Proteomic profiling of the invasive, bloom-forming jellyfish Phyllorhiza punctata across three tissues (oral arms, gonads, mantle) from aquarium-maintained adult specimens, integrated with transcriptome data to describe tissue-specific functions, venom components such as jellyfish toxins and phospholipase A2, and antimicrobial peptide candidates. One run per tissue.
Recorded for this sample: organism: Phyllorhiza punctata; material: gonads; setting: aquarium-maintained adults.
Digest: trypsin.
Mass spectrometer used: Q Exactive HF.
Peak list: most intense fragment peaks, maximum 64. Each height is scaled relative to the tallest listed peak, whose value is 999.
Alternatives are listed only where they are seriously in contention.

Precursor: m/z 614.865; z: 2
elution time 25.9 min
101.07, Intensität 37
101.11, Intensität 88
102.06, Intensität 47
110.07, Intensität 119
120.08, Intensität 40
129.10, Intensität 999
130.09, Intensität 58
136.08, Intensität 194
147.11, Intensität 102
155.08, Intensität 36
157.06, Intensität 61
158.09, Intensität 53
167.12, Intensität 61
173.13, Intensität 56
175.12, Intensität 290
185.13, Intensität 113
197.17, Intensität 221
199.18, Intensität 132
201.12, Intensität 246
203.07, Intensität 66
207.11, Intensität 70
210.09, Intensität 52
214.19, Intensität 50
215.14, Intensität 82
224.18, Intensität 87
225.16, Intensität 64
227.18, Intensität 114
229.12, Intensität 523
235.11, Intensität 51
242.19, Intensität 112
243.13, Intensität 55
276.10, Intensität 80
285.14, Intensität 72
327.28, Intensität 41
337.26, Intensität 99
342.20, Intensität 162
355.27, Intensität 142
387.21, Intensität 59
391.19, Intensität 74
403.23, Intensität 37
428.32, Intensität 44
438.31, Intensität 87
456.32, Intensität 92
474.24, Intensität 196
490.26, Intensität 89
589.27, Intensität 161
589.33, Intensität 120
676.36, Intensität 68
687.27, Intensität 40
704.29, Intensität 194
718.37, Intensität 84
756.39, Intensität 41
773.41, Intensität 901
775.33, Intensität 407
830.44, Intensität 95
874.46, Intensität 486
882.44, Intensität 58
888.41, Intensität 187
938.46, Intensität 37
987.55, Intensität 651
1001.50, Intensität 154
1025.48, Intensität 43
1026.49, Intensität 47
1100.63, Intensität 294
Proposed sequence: KLITPSVVSER (99%)
Modifications: none; Formula: C54H97N15O17; Share of listed intensity explained: 46%; Bond coverage: 9 of 10; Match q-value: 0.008; Observed mass: 1227.715 Da; Cleavage: one end was not made by the enzyme
Labelled peaks:
101.11  a1
102.06  imm(E)
158.09  y1-NH3
175.12  y1
199.18  int LI-CO
214.19  a2
215.14  int IT
224.18  b2-H2O
225.16  b2-NH3
227.18  int LI
242.19  b2
327.28  a3
337.26  b3-H2O
355.27  b3
387.21  y7(2+)
391.19  y3
428.32  a4
438.31  b4-H2O
456.32  b4
490.26  y4
589.33  y5
676.36  y6
756.39  y7-NH3
773.41  y7
874.46  y8
987.55  y9
1100.63  y10